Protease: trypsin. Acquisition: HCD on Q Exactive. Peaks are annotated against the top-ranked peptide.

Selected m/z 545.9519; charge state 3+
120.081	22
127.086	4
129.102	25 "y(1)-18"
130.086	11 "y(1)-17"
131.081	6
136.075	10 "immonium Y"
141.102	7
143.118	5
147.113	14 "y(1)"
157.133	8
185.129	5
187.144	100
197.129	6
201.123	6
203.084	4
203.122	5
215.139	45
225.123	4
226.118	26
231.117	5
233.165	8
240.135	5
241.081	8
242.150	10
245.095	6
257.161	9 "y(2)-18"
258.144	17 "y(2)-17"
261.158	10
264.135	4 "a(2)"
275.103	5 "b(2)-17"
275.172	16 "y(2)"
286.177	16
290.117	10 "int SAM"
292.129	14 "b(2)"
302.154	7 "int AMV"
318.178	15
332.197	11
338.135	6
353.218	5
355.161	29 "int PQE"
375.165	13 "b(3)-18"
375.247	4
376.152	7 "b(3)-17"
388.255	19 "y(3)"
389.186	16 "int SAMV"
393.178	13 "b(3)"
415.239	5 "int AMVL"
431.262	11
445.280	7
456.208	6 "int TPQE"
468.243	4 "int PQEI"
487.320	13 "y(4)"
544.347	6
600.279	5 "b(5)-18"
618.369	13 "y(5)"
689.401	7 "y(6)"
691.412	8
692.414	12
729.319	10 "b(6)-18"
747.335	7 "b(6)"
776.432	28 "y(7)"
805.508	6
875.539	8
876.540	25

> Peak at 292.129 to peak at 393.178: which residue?
The distance between the peaks is 101.049, which fits the residue mass of threonine (T), 101.048.

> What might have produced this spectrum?
- QYTPQEISAMVLQK (high, 99%)
Likely co-fragmented peptide: TLALFIIGNK (2+, m/z 545.34): b(2) = 215.14; y(2) = 261.16; b(3) = 286.18; y(3) = 318.18; y(4) = 431.26; y(5) = 544.35; y(6) = 691.41; y(8) = 875.54